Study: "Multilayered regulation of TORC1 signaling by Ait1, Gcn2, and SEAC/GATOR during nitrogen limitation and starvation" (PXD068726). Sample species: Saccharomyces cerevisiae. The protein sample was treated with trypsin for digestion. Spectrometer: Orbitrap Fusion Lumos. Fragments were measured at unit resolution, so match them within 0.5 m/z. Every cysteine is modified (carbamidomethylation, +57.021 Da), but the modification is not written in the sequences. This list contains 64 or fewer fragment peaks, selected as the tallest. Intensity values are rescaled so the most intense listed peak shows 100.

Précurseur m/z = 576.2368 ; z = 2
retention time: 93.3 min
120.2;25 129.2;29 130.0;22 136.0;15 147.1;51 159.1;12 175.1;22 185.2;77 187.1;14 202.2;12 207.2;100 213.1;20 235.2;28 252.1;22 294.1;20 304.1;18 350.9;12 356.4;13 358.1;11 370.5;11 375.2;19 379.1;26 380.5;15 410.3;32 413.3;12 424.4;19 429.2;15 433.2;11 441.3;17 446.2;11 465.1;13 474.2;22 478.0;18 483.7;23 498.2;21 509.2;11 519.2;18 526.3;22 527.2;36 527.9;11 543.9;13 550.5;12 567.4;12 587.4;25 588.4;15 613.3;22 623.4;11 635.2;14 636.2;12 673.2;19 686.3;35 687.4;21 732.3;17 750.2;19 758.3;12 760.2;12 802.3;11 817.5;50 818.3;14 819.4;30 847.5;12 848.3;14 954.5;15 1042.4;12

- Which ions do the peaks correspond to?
  - y1, 147.1
- y2, 294.1
- y3, 441.3
- y5, 635.2
- y6, 750.2
- b2, 235.2
- y1-H2O, 129.2
- y7-H3PO4, 819.4
- y7-H3PO4^2+, 410.3
- b3-H3PO4, 304.1
- b6-H3PO4, 613.3
- b7-H3PO4, 760.2
- a2, 207.2
- precursor-H3PO4^2+, 527.2
- precursor-H2O^2+, 567.4
- imm. F, 120.2

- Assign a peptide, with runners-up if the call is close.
  SFS(+79.97)DGHFFK
Assignment confidence: very strong
Runners-up: none

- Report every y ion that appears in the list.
  y1, y2, y3, y5 and y6.

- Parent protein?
  Membrane-anchored lipid-binding protein YSP2 (YSP2, Q06681), residues 11 to 19.

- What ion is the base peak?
  m/z 207.2 represents a2, namely the first 2 residues (SF), charge 1+, minus CO.